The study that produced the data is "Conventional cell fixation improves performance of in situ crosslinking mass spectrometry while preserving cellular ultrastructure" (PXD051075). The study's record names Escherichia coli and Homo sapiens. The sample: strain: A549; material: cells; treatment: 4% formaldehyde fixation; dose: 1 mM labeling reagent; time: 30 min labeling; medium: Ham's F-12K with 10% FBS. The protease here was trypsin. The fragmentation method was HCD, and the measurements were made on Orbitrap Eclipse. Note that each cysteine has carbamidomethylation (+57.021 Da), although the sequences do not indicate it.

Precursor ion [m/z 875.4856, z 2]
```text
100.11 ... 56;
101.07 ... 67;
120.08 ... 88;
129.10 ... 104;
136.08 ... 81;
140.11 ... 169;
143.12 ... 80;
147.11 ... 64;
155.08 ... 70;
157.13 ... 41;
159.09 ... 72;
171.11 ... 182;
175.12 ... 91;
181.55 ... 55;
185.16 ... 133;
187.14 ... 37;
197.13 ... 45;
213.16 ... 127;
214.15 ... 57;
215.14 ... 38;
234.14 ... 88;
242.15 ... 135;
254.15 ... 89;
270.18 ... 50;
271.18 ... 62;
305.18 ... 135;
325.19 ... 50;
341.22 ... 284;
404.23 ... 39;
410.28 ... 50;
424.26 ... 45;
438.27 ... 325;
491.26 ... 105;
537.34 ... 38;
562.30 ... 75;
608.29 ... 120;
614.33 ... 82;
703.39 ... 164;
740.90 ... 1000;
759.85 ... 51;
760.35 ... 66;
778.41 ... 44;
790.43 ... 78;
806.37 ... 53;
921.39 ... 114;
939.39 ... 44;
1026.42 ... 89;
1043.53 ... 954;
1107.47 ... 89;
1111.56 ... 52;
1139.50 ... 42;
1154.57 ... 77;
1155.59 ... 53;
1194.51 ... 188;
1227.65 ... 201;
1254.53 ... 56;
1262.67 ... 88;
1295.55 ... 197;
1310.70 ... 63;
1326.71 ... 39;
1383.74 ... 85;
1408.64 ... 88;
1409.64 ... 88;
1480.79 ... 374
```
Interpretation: AVVPGVK[+56.0262]PQDWISAAR
Assignment confidence: good, 90%
Modified residues: propionylation on K7 | Chemical formula: C80H128N22O22 | Calculated mass: 1748.9574 Da | Matched intensity: 56% | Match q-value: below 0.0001
Identified fragments: immonium Q at 101.07, a2 at 143.12, PG internal at 155.08, immonium W at 159.09, b2 at 171.11, y1 at 175.12, VP internal at 197.13, VPG internal at 254.15, b3 at 270.18, GVK[+56.0262] internal at 341.22, y4 at 404.23, b5 at 424.26, PGVK[+56.0262] internal at 438.27, y10++ at 614.33, y6 at 703.39, y13++ at 740.90, y14++ at 790.43, y9 at 1043.53, y10 at 1227.65, y11 at 1326.71, y12 at 1383.74, y13 at 1480.79